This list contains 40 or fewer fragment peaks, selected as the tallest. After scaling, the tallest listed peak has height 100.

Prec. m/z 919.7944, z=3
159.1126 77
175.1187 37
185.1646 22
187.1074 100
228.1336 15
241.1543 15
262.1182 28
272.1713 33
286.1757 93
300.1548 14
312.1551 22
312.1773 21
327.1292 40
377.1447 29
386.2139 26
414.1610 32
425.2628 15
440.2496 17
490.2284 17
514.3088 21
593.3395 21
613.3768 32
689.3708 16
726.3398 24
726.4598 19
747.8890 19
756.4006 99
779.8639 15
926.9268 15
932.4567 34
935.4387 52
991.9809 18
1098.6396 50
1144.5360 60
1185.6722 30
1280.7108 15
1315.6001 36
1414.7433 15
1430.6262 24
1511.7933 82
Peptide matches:
  SVVINFDLPVDKDGNPDNETYLHR (high, 99%)
Modified residues: none
Chemical formula: C121H185N33O41
Calculated monoisotopic mass: 2756.3406 Da
Error: +7.5 ppm
Matched intensity: 58%
Measured neutral mass: 2756.361 Da
Fragment ions: y1 at 175.1187, y2 at 312.1773, y3 at 425.2628, y5 at 689.3708, y7 at 932.4567, y9 at 1144.5360, y11 at 1315.6001, y12 at 1430.6262, y13^2+ at 779.8639, y16^2+ at 935.4387, y17^2+ at 991.9809, b2 at 187.1074, b3 at 286.1757, y16-NH3^2+ at 926.9268, a2 at 159.1126, int. IN at 228.1336, int. NF at 262.1182, int. PVD at 312.1551, int. NPD at 327.1292, int. NFD at 377.1447, int. PVDK at 440.2496, int. INFD at 490.2284

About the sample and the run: Material from Homo sapiens was analysed. The sample: clinical group: histologically normal; time: fetal; material: liver; extract: basic reversed-phase peptide fractionation; method: basic reversed-phase fractionation, LTQ Orbitrap Elite; fraction: 35. Fragmentation was done with HCD.